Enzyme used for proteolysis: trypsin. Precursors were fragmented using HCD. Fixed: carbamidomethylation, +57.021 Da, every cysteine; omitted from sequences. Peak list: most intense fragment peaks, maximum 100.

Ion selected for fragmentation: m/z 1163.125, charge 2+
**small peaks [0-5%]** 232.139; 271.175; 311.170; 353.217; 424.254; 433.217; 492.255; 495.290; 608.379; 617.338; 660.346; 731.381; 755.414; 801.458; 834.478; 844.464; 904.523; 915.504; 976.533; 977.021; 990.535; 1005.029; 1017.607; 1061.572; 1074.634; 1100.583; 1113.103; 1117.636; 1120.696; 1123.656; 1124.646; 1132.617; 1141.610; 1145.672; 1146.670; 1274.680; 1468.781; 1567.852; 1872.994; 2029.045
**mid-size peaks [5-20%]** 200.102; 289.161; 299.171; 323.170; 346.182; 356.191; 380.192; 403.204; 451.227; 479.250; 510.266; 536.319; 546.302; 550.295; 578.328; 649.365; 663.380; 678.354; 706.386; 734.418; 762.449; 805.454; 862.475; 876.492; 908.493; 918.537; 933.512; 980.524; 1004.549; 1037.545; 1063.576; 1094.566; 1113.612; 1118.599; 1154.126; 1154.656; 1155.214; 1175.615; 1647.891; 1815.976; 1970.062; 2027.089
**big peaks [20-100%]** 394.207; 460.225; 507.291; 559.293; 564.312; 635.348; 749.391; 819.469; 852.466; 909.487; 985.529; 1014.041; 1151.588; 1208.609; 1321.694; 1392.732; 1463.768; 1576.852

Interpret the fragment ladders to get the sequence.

A neutral mass of 2324.235 Da follows from the precursor at m/z 1163.125 with charge 2+.

y series (read from the C-terminus; start 19.018, water plus a proton):
y2 232.139: +213.121 = perhaps G + R, or N + V (order unknown)
y3 289.161: +57.022 = G
y4 346.182: +57.021 = G
y5 403.204: +57.022 = G
y6 460.225: +57.021 = G
y7 559.293: +99.068 = V
y9 755.414: +196.121 = perhaps P + V (order unknown)
y10 852.466: +97.052 = P
y11 909.487: +57.021 = G
y12 980.524: +71.037 = A
y13 1037.545: +57.021 = G
y14 1094.566: +57.021 = G
y15 1151.588: +57.022 = G
y16 1208.609: +57.021 = G
y17 1321.694: +113.085 = L/I
y18 1392.732: +71.038 = A
y19 1463.768: +71.036 = A
y20 1576.852: +113.084 = L/I
y21 1647.891: +71.039 = A
y23 1815.976: +168.085 = perhaps A + P (order unknown)
y24 1872.994: +57.018 = G
y25 1970.062: +97.068 = P
y26 2027.089: +57.027 = G
Last y -> MH+ (whole peptide): 298.15 = a stretch of undetermined residues

b series, N-terminal end first, starting from the mass of a proton (1.007):
b2 200.102: +199.095 = perhaps A + Q (order unknown)
b3 299.171: +99.069 = V
b4 356.191: +57.020 = G
b6 510.266: +154.075 = perhaps G + P (order unknown)
b8 678.354: +168.088 = perhaps A + P (order unknown)
b9 749.391: +71.037 = A
b10 862.475: +113.084 = L/I
b11 933.512: +71.037 = A
b12 1004.549: +71.037 = A
b13 1117.636: +113.087 = L/I

The steps fix {199.095}VGPG{168.088}ALAALGGGGAGP{196.121}VGGGG{213.121}, where a mass stands for residues that they leave open. Leu and Ile weigh the same, so both are written L.

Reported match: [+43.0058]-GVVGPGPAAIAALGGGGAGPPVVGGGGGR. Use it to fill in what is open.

[+43.0058]-GV weighs 199.096, for the gap of 199.095.
PA weighs 168.090, for the gap of 168.088.
PV weighs 196.121, for the gap of 196.121.
GR weighs 213.123, for the gap of 213.121.
Whole peptide: calculated 2324.235 Da, measured 2324.235.

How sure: 99%
Ions assigned: 200.102: b2 | 232.139: y2 | 271.175: a3 | 289.161: y3 | 299.171: b3 | 311.170: int(VGPG) | 323.170: int(PGPA) | 346.182: y4 | 353.217: int(VVGP) | 356.191: b4 | 394.207: int(PGPAA) | 403.204: y5 | 424.254: int(PAAIA) | 460.225: y6 | 492.255: b6-H2O | 495.290: int(PAAIAA) | 507.291: int(PGPAAI) | 510.266: b6 | 559.293: y7 | 660.346: b8-H2O | 678.354: b8 | 731.381: b9-H2O | 749.391: b9 | 755.414: y9 | 834.478: a10 | 844.464: b10-H2O | 852.466: y10 | 862.475: b10 | 908.493: y23^2 | 909.487: y11 | 915.504: b11-H2O | 933.512: b11 | 977.021: y25-NH3^2 | 980.524: y12 | 985.529: y25^2 | 1004.549: b12 | 1014.041: y26^2 | 1037.545: y13 | 1063.576: y27^2 | 1094.566: y14 | 1113.103: y28^2 | 1113.612: y28^2 iso1 | 1117.636: b13 | 1151.588: y15 | 1154.126: precursor-H2O^2 | 1208.609: y16 | 1321.694: y17 | 1392.732: y18 | 1463.768: y19 | 1576.852: y20 | 1647.891: y21 | 1815.976: y23 | 1872.994: y24 | 1970.062: y25 | 2027.089: y26